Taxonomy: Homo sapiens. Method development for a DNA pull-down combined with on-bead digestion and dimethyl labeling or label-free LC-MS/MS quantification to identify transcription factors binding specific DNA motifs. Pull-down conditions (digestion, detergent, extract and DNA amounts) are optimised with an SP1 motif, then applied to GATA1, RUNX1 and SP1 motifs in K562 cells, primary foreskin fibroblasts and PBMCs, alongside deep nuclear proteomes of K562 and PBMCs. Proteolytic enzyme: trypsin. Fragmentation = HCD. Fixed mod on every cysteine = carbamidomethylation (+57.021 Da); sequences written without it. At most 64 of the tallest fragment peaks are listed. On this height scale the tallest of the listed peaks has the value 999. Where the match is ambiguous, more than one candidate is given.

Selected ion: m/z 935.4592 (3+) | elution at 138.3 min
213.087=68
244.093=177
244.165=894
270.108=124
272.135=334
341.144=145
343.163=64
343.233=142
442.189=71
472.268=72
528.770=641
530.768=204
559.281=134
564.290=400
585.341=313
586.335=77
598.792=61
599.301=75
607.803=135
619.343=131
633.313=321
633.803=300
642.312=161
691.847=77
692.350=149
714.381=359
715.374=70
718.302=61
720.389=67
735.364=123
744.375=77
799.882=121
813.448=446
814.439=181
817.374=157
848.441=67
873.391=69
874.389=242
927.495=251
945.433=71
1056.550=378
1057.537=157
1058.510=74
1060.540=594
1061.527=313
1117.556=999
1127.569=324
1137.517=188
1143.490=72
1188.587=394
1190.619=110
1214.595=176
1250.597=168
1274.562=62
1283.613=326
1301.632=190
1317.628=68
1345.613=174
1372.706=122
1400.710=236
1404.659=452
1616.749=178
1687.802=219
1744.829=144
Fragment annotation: 244.17 is y2 +PK | 343.23 is y3 +V | 472.27 is y4 +E | 619.34 is y5 +F | 720.39 is y6 +T | 848.44 is y7 +Q | 1060.54 is y9 +PD | 530.77 is y9²⁺ | 1117.56 is y10 +G | 559.28 is y10²⁺ | 1188.59 is y11 +A | 1317.63 is y12 +E | 1404.66 is y13 +S | 272.14 is b2 +RN(+0.98) | 585.34 is b5 +SLL | 714.38 is b6 +E | 813.45 is b7 +V | 927.50 is b8 +N | 1056.55 is b9 +E | 528.77 is b9²⁺ | 1127.57 is b10 +A | 564.29 is b10²⁺ | 1214.60 is b11 +S | 607.80 is b11²⁺ | 1301.63 is b12 +S | 1400.71 is b13 +V | 744.38 is b14²⁺ +S | 1616.75 is b15 +E | 1687.80 is b16 +A | 1744.83 is b17 +G | 598.79 is b11-H2O²⁺ | 599.30 is b11-NH3²⁺ | 1283.61 is b12-H2O | 642.31 is b12-H2O²⁺ | 691.85 is b13-H2O²⁺ | 692.35 is b13-NH3²⁺ | 735.36 is b14-H2O²⁺ | 799.88 is b15-H2O²⁺ | 1372.71 is a13 | 213.09 is internal-PD | 244.09 is internal-NE | 270.11 is internal-GPD | 341.14 is internal-PDQ | 343.16 is internal-EVN | 442.19 is internal-PDQT | 718.30 is internal-PDQTFE
Top hit: RN(+0.98)SLLEVNEASSVSEAGPDQTFEVPK, probability 99%
Monoisotopic mass: 2803.3512 Da; Mass error: +1.6 ppm; Bonds covered: 20 of 25; Species: Homo sapiens; Precursor neutral mass: 2803.356 Da